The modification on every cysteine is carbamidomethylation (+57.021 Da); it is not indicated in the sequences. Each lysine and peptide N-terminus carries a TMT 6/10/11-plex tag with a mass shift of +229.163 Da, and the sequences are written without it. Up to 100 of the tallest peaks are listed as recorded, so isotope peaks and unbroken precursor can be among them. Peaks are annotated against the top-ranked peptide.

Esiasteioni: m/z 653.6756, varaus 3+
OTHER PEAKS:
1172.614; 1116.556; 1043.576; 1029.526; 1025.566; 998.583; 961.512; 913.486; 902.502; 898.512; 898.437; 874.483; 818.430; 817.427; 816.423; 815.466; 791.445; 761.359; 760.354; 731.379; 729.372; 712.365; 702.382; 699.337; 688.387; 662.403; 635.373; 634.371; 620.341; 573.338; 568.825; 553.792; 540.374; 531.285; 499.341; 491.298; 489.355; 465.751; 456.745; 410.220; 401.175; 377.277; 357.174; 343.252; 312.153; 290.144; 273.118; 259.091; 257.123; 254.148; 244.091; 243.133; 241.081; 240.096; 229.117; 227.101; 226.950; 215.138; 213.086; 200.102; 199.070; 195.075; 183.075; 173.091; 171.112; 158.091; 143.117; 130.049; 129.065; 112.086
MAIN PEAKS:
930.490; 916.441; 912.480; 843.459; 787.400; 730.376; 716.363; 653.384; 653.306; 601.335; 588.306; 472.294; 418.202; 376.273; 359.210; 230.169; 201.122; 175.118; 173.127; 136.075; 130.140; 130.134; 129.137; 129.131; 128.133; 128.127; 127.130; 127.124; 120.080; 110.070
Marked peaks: R-NH3 immonium (112.09), reporter ion (127.12), reporter ion (127.13), reporter ion (128.13), reporter ion (128.13), int(GA) (129.07), reporter ion (129.13), reporter ion (129.14), reporter ion (130.13), reporter ion (130.14), int(GI-CO) (143.12), y1-NH3+ (158.09), int(GI) (171.11), int(LS-CO) (173.13), y1+ (175.12), int(AQ) (200.10), int(LS) (201.12), int(LE-CO) (215.14), tag ion (230.17), int(EE-H2O) (241.08), int(LE) (243.13), int(GAD) (244.09), int(AQG) (257.12), int(EE) (259.09), y2-NH3+ (273.12), y2+ (290.14), int(IGAD) (357.17), b1+ (359.21), y4-NH3+ (401.18), y4+ (418.20), b2+ (472.29), y5+ (531.29), a3+ (573.34), y6+ (588.31), b3+ (601.34), y7-NH3+ (699.34), a4+ (702.38), b4-H2O+ (712.37), y7+ (716.36), b4+ (730.38), b4+ isotope (731.38), y8+ (787.40), a5+ (815.47), b5+ (843.46), y9-H2O+ (898.44), a6+ (902.50), b6-H2O+ (912.48), b6-H2O+ isotope (913.49), y9+ (916.44), b6+ (930.49), b7-H2O+ (1025.57), y10+ (1029.53), b7+ (1043.58), y11+ (1116.56), b8+ (1172.61)
Suggested sequence: ELEELSLEAQGIGADR
Confidence: 99%
Calculated monoisotopic mass: 1958.0159 Da
Intensity explained: 70%
Bonds covered: 14 of 15
Measured neutral mass: 1958.005 Da
Stretches of unproven order: G13-A14

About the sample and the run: Digest: trypsin. Fragmented using HCD.